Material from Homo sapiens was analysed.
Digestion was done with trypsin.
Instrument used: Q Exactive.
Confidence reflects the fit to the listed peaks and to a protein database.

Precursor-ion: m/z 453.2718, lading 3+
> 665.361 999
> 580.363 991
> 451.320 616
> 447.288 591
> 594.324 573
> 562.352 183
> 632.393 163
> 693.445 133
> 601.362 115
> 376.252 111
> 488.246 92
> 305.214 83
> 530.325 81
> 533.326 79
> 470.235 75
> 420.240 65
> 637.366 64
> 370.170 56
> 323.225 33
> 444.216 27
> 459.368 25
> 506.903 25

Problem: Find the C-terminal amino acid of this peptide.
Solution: Lysine (K).

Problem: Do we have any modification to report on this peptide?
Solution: Yes, the following: a TMTpro tag on the N-terminus, oxidation on M3 and a TMTpro tag on K7.

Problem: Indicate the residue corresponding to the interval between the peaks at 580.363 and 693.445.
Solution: Difference 113.082, in line with leucine or isoleucine (L/I) (residue mass 113.084).

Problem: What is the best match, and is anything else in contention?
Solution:
- [TMTpro]-AAM[Oxidation]ALEK[TMTpro] (very strong, 99%)

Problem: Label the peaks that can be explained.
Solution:
mz,ion
305.214,whole tag
376.252,b1
447.288,b2
451.320,y1
530.325,b3-CH4SO
562.352,y2-H2O
580.363,y2
594.324,b3
601.362,b4-CH4SO
637.366,a4
665.361,b4
693.445,y3

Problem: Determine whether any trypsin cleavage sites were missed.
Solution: The peptide contains none.

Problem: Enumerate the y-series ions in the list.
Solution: y1, y2 and y3.

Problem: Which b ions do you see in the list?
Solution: b1, b2, b3 and b4.

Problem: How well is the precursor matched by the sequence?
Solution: With a calculated m/z of 453.2717, the error comes to +0.3 ppm.